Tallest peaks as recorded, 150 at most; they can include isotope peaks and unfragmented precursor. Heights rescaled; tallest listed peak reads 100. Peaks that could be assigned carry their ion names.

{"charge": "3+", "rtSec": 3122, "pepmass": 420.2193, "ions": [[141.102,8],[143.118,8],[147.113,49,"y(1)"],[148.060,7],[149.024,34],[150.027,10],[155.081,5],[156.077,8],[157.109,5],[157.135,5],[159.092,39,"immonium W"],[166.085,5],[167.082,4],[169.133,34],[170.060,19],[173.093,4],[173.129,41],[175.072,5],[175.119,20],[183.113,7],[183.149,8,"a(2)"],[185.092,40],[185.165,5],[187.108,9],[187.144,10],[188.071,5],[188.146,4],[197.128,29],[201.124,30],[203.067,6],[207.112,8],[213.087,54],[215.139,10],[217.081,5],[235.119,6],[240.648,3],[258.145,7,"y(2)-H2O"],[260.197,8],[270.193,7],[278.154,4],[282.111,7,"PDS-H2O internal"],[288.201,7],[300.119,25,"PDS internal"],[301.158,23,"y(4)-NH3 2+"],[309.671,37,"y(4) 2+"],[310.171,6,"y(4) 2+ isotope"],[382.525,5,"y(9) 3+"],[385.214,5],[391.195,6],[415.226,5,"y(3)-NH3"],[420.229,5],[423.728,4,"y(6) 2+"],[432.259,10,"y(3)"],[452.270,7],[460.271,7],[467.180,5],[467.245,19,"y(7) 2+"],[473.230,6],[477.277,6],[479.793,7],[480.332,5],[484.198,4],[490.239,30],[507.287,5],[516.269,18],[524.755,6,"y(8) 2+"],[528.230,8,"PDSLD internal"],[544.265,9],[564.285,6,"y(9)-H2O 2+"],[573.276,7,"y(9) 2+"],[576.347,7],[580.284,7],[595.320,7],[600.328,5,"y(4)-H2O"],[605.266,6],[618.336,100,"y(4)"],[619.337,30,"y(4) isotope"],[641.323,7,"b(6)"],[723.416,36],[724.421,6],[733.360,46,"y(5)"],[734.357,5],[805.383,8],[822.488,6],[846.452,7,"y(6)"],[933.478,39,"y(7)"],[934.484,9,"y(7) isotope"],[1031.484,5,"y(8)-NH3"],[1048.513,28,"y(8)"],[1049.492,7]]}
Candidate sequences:
1. LPDSLDWREK (secure, 99%)
Modified residues: none
Matched intensity: 44%
Bond coverage: 8 of 9
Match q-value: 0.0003
Protein match: Cathepsin S (CTSS, F6VUW2)
Position in protein: 116-125
Organism: Equus caballus
Observed mass: 1257.636 Da
Order not fixed by the main ion series: R8-E9

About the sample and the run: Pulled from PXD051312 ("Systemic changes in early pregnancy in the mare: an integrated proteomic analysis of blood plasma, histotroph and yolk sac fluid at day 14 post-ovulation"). Organism of origin: Equus caballus. Protease used: trypsin. Fragmentation by HCD.